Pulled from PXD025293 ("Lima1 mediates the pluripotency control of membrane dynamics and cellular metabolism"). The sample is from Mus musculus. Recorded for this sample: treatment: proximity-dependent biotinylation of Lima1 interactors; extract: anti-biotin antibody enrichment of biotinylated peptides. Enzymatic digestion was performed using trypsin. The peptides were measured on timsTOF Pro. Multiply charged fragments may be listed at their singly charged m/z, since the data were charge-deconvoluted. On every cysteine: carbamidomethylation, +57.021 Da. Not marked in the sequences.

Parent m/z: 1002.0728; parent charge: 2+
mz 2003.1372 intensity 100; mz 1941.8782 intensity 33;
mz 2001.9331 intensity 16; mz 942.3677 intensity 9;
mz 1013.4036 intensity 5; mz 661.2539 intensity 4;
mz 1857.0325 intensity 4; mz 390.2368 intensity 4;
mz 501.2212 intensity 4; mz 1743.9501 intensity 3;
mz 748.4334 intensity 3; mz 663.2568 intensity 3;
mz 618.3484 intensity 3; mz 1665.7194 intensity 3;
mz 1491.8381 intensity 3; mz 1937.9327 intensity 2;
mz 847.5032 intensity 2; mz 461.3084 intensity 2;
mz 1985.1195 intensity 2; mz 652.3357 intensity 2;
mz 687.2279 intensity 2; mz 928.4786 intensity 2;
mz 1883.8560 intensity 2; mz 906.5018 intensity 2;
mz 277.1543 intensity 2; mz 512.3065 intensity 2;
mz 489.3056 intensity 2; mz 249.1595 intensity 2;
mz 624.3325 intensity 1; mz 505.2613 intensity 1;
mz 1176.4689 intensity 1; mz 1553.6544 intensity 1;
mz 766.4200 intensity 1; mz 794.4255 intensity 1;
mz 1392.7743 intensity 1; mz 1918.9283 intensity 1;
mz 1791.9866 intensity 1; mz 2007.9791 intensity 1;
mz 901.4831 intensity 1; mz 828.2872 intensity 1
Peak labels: 2003.1372 precursor, 1857.0325 b17, 1743.9501 b16, 748.4334 b7, 1491.8381 y13, 847.5032 b8, 906.5018 y8, 512.3065 b5, 1392.7743 y12
Sequence: IVLADVHVHILGSFQNIK, probability 0.90
Modified residues: none
Chemical formula: C93H151N25O24
Mass error: -2.7 ppm
Intensity explained: 51%
Cleavages seen: 7 of 17
Protein: RNA-binding protein PNO1 (Pno1, Q9CPS7)
Location: 198-215
Protein's organism: Mus musculus
Observed mass: 2002.131 Da
Order not fixed by the main ion series: I1-D5, H9-I10, L11-N16